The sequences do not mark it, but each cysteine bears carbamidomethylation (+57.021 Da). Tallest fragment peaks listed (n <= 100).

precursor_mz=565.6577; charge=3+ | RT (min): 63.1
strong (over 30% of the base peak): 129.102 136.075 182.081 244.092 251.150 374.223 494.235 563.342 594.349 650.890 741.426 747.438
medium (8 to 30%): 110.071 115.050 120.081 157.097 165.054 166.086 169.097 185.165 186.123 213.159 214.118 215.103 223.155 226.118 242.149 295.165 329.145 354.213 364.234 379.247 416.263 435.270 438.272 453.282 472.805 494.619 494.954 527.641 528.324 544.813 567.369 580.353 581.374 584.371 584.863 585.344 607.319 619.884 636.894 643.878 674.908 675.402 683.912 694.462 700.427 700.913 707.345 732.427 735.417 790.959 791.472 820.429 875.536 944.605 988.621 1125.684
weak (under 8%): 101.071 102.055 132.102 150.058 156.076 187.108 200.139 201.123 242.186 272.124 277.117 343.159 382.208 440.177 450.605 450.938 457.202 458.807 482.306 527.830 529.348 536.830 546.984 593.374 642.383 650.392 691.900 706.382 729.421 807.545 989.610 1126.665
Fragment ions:
mz,ion
741.426,y13 2+
747.438,y7
182.081,y1
374.223,y7 2+
563.342,y10 2+
494.235,internal-DQIH
136.075,imm Y
214.118,b3
354.213,internal-KPGA
295.165,y2
110.071,imm H
875.536,y8
453.282,internal-PGAKV
619.884,y11 2+
115.050,b2
675.402,y12-NH3 2+
329.145,b4
707.345,b7
820.429,b8
683.912,y12 2+
527.641,y14 3+
438.272,y8 2+
790.959,y14 2+
494.954,y13 3+ M+1
732.427,y13-H2O 2+
364.234,internal-IHI
379.247,internal-HIK
988.621,y9
186.123,a3
494.619,y13 3+
1125.684,y10
226.118,internal-PGA
343.159,internal-VDQ
691.900,b14-H2O 2+
650.392,y6
101.071,imm Q
440.177,b5-NH3
272.124,internal-GVD
457.202,b5
Proposed sequence: GGVDQIHIKPGAKVLY - 99%
Mods: none | Monoisotopic mass: 1693.9515 Da | Protein match: rRNA 2'-O-methyltransferase fibrillarin (FBL, P22087) | Protein positions: 150-165 | Order not shown by the fragments: G11-V14

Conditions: Organism of origin: Homo sapiens. Experimental condition: material: prefrontal cortex, sarkosyl-insoluble filament extract; clinical group: FTLD-TDP type C; extract: sarkosyl-insoluble, chymotrypsin digest; fraction: 1. The peptides come from proteins digested with chymotrypsin. Measured on Q Exactive Plus (HCD).